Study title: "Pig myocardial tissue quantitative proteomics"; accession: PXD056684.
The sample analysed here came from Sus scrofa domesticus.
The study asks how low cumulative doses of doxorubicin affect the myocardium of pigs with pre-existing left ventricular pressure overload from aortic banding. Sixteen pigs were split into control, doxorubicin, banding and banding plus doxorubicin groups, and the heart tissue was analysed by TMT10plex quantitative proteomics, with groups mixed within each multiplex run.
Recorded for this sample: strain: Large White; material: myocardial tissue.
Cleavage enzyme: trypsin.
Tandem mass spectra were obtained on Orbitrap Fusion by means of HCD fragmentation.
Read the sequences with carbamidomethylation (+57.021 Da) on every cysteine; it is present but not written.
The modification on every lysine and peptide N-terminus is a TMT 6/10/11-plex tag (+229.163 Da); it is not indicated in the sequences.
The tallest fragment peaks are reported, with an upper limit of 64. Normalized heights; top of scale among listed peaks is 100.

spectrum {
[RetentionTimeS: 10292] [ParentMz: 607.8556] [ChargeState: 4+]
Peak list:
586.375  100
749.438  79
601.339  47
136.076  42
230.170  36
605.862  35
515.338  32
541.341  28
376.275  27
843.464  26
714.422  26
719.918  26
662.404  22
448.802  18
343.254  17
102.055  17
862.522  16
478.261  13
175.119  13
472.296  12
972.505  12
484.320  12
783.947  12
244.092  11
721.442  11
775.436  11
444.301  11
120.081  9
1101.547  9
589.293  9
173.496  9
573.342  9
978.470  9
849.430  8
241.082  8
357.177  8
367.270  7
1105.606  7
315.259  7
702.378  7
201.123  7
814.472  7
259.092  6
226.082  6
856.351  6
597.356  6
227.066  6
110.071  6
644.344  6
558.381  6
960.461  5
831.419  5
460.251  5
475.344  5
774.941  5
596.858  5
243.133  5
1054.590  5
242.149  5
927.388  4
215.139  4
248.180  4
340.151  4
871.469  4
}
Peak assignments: 376.28 y1, 367.27 y2++, 448.80 y3++, 484.32 y4++, 541.34 y5++, 605.86 y6++, 662.40 y7++, 719.92 y8++, 783.95 y9++, 343.25 b1, 444.30 b2, 515.34 b3, 586.38 b4, 749.44 b5, 862.52 b6, 1105.61 b8, 596.86 y6-H2O++, 597.36 y6-NH3++, 774.94 y9-H2O++, 775.44 y9-NH3++, 315.26 a1, 558.38 a4, 721.44 a5, 215.14 internal IE-CO, 242.15 internal LQ, 243.13 internal IE, 244.09 internal QD, 357.18 internal LQD, 102.06 imm. E, 136.08 imm. Y, 230.17 tag ion
Peptide call: ITAAYLQDIENAYKK (firm)
Modifications: only the fixed ones; Monoisotopic mass: 2427.3982 Da; Bond coverage: 14 of 14; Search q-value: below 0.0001